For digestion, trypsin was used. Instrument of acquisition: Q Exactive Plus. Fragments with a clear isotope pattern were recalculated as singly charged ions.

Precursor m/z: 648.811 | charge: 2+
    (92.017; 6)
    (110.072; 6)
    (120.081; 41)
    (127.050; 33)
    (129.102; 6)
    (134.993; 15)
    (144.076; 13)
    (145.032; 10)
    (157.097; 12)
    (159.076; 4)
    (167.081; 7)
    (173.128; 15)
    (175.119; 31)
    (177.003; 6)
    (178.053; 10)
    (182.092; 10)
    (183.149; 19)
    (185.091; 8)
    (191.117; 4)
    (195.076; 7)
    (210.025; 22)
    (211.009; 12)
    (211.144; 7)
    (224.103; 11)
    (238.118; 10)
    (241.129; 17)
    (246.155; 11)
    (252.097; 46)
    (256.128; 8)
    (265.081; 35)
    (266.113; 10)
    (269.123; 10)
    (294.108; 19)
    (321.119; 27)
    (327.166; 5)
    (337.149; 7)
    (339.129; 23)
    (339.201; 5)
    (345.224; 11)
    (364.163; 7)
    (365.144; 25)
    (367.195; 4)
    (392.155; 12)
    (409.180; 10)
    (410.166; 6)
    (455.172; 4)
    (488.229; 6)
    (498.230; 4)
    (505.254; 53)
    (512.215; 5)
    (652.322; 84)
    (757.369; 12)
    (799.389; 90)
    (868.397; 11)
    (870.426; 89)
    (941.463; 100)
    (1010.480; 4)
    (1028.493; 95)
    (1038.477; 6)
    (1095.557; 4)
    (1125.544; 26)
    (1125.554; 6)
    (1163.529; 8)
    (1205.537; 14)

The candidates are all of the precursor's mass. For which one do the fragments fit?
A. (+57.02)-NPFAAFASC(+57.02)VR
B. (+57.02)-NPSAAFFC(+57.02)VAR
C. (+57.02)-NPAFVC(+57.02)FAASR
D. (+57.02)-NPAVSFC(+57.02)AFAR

Chosen: B ((+57.02)-NPSAAFFC(+57.02)VAR). In terms of matched b and y ions, the counts are 4 for A, 12 for B, 4 for C and 5 for D.

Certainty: 0.85
Labelled peaks: 120.081 [Imm-F]; 144.076 [a1]; 157.097 [int PS-28]; 159.076 [int SA]; 167.081 [int PS-18]; 175.119 [y1]; 185.091 [int PS]; 238.118 [int PSA-18]; 241.129 [a2]; 246.155 [y2]; 252.097 [b2-17]; 256.128 [int PSA]; 269.123 [b2]; 327.166 [int PSAA]; 339.129 [b3-17]; 345.224 [y3]; 409.180 [b4-18]; 410.166 [b4-17]; 455.172 [int FFC(+57.02)]; 488.229 [y4-17]; 498.230 [b5]; 505.254 [y4]; 652.322 [y5]; 799.389 [y6]; 870.426 [y7]; 941.463 [y8]; 1010.480 [y9-18]; 1028.493 [y9]; 1125.554 [y10]